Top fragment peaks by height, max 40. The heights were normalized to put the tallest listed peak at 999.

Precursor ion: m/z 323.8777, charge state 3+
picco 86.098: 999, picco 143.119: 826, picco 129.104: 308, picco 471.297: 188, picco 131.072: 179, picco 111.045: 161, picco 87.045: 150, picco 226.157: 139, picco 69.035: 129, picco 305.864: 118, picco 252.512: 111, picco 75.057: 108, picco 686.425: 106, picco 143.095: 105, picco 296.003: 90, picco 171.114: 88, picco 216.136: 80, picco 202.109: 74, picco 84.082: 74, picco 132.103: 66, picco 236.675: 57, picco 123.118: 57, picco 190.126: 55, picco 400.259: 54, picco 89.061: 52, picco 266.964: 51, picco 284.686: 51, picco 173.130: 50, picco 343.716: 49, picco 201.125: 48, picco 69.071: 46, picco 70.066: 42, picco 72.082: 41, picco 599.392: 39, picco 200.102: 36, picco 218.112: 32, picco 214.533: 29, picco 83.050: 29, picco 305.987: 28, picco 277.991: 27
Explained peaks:
ion	m/z
y1	132.103
y4	471.297
y5	599.392
y6	686.425
y6²⁺	343.716
y7²⁺	400.259
b2	171.114
a2	143.119
internal IS-CO	173.130
internal IS	201.125
internal SK	216.136
internal KP	226.157
P immonium	70.066
K-NH3 immonium	84.082
L/I immonium	86.098
Proposed sequence: GIISKPKNL
How sure: 95%
Lower-ranked matches: none close
Mods: none; Molecular formula: C44H80N12O12; Calculated monoisotopic mass: 968.6019 Da; Error: +9.7 ppm; Explained intensity: 57%; Bonds covered: 5 of 8; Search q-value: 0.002; Organism: Homo sapiens; Precursor neutral mass: 968.611 Da; Residues whose order the peaks leave open: G1-I2, P6-N8

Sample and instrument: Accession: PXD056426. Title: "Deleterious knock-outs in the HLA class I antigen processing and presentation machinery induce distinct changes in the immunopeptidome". Sample: Homo sapiens. Recorded for this sample: strain: HAP1; material: cultured cells; extract: HLA class I immunopeptides (W6/32 immunoprecipitation). No enzymatic digestion preceded the measurement of these peptides. Note that the data were acquired on Q Exactive HF with HCD fragmentation.